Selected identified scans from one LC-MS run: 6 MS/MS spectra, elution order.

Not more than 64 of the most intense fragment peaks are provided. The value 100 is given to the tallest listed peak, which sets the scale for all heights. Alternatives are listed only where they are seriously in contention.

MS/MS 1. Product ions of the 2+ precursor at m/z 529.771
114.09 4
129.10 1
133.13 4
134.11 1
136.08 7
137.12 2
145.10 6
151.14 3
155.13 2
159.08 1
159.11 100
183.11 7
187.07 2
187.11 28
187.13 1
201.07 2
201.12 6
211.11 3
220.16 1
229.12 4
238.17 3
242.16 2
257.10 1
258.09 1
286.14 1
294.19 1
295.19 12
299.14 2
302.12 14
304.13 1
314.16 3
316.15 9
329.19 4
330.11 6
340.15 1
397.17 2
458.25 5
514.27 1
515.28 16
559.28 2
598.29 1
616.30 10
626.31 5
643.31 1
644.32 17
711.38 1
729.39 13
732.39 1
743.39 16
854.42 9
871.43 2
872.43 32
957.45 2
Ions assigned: 133.13 y1-H2O, 134.11 y1-NH3, 136.08 imm Y, 151.14 y1, 159.11 a2, 187.07 internal-EG, 187.11 b2, 201.12 internal-VE-CO, 211.11 internal-VE-H2O, 220.16 y2-H2O, 229.12 internal-VE, 238.17 y2, 286.14 internal-VEG, 295.19 y3, 316.15 b3, 458.25 y4, 515.28 y5, 626.31 y6-H2O, 644.32 y6, 743.39 y7, 854.42 y8-H2O, 872.43 y8
Likeliest peptide: SVEVEGYGSK(+4.03)
Probability correct: 0.99
Calculated mass: 1057.5230 Da; Source protein: ATP-dependent RNA helicase DHX30 (DHX30, Q7L2E3)

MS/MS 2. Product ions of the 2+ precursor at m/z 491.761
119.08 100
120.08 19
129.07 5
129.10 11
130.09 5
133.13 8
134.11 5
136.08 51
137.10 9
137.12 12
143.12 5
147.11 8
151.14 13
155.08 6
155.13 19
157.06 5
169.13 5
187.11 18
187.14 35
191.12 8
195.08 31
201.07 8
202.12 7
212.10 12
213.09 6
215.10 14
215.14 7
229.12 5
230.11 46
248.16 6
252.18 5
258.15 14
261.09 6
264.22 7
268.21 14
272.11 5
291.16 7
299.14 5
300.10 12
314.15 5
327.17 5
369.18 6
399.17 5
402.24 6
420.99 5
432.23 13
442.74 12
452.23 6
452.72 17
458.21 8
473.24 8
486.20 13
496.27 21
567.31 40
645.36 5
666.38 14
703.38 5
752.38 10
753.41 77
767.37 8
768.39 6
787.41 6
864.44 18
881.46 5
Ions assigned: 137.12 y1-H2O, 155.13 y1, 202.12 a2, 212.10 b2-H2O, 213.09 b2-NH3, 230.11 b2, 258.15 internal-SVA, 268.21 y2, 299.14 b3-H2O, 399.17 internal-VAC[+125.0477], 432.23 y7-H2O^2, 486.20 internal-SVAC[+125.0477], 496.27 y3, 567.31 y4, 666.38 y5, 753.41 y6, 864.44 y7-NH3, 881.46 y7
Likeliest peptide: TQSVAC[+125.0477]IK[+8.0142]
Probability correct: 0.90
Source protein: Conserved oligomeric Golgi complex subunit 1 (COG1, Q8WTW3)

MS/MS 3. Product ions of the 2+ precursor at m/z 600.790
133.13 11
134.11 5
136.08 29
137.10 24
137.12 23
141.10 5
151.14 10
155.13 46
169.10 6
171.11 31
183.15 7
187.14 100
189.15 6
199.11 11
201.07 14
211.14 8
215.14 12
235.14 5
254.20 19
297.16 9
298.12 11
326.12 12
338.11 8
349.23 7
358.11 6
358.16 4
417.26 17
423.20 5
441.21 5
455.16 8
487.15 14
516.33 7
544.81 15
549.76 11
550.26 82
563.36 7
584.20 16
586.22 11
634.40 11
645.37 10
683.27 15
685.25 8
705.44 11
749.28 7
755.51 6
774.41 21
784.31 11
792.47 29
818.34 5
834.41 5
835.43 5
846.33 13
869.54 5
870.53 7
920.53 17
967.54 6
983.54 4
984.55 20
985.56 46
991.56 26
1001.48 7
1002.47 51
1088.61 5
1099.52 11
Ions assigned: 136.08 imm Y, 137.12 y1-H2O, 155.13 y1, 171.11 a2, 199.11 b2, 254.20 y2, 358.16 internal-EEV, 417.26 y3, 455.16 internal-PC[+125.0477]E, 487.15 internal-C[+125.0477]EE, 516.33 y4, 550.26 y8^2, 584.20 internal-PC[+125.0477]EE, 586.22 internal-C[+125.0477]EEV, 645.37 y5, 683.27 internal-PC[+125.0477]EEV, 685.25 b5, 774.41 y6, 784.31 b6, 846.33 internal-PC[+125.0477]EEVY, 1002.47 y7, 1099.52 y8
Likeliest peptide: TPC[+125.0477]EEVYVK[+8.0142]
Probability correct: 0.90
Source protein: Filamin-C (FLNC, Q14315)

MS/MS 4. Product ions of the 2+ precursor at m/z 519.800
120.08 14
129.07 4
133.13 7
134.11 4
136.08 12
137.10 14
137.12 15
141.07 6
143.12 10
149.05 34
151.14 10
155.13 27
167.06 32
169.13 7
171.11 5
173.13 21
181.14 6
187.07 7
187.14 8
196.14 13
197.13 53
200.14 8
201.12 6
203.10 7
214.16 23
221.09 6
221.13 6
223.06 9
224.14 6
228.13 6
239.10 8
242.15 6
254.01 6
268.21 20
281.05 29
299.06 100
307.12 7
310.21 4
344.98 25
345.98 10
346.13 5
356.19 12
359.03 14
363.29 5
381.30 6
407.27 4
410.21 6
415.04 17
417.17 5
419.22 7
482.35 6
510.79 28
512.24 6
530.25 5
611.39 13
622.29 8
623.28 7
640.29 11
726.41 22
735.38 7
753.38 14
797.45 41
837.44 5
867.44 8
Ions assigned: 137.12 y1-H2O, 155.13 y1, 214.16 a2, 224.14 b2-H2O, 242.15 b2, 268.21 y2, 346.13 internal-DET, 381.30 y3, 410.21 b4-H2O, 417.17 internal-ADET, 482.35 y4, 510.79 precursor-H2O^2, 611.39 y5, 640.29 b6-H2O, 726.41 y6, 753.38 b7-H2O, 797.45 y7
Likeliest peptide: QLADETLLK(+8.01)
Probability correct: 0.99
Calculated mass: 1037.5848 Da; Source protein: Lamin-B1 (LMNB1, P20700)

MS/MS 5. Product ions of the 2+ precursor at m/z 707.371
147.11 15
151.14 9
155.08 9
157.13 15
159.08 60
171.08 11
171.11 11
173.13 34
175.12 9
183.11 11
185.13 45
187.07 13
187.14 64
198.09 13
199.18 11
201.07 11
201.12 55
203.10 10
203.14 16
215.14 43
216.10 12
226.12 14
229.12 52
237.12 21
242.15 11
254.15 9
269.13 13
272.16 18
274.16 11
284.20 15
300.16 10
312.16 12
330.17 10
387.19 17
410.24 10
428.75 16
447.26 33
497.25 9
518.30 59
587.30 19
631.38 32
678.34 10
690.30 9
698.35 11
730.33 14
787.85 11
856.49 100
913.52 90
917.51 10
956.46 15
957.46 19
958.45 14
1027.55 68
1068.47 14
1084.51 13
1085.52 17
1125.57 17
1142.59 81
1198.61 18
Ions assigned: 155.08 internal-GP, 159.08 b2, 185.13 y1, 201.12 internal-LD-CO, 226.12 internal-PQ, 229.12 internal-LD, 242.15 internal-QI, 254.15 b3-H2O, 269.13 internal-NGP, 272.16 b3, 284.20 y2, 300.16 internal-ALD, 387.19 b4, 428.75 y7^2, 447.26 y3, 518.30 y4, 631.38 y5, 856.49 y7, 913.52 y8, 1027.55 y9, 1125.57 y10-NH3, 1142.59 y10
Likeliest peptide: SALDNGPQIAYVR(+10.01)
Probability correct: 0.99
Calculated mass: 1412.7287 Da; Source protein: E3 ubiquitin-protein ligase Itchy homolog (ITCH, Q96J02)

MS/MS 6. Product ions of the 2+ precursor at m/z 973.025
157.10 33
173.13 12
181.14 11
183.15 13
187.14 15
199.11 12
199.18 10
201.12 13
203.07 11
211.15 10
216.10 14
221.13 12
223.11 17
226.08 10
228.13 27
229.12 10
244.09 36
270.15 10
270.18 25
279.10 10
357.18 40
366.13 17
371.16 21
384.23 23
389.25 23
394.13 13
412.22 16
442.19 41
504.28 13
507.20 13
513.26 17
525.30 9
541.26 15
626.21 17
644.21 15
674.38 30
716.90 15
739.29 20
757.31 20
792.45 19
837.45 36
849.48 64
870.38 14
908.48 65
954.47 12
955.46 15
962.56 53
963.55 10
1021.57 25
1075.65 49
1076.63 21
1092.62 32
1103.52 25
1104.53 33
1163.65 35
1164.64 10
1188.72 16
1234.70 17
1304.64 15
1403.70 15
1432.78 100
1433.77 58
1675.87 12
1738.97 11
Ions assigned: 223.11 a2, 228.13 internal-IGG, 366.13 b3, 394.13 internal-DYD, 626.21 b5-H2O, 644.21 b5, 739.29 b6-H2O, 757.31 b6, 792.45 y10, 849.48 y11, 870.38 b7, 962.56 y12, 1075.65 y13, 1188.72 y14
Likeliest peptide: SYDYDLIIIGGGSGGLAAAK(+4.03)
Probability correct: 0.90
Calculated mass: 1944.0142 Da; Source protein: Thioredoxin reductase 1, cytoplasmic (TXNRD1, Q16881)

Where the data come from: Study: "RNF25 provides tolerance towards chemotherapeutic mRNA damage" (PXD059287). Organism(s): Homo sapiens. SILAC HAP1 lysates (RIPA, 500 mM NaCl, sonication) pooled 1:1:1, acetone precipitated, trypsin digested; diGly antibody or TiO2 enrichment, SCX fractionation, StageTips; nanoLC C18 55 cm, DDA top15 HCD on Orbitrap. Sample conditions: strain: HAP1; material: cells; dose: 5 µM; time: 4 hours; extract: diGly (ubiquitin remnant) peptide enrichment. Digestion: trypsin. Fragmentation by HCD; spectra measured on Q Exactive Plus.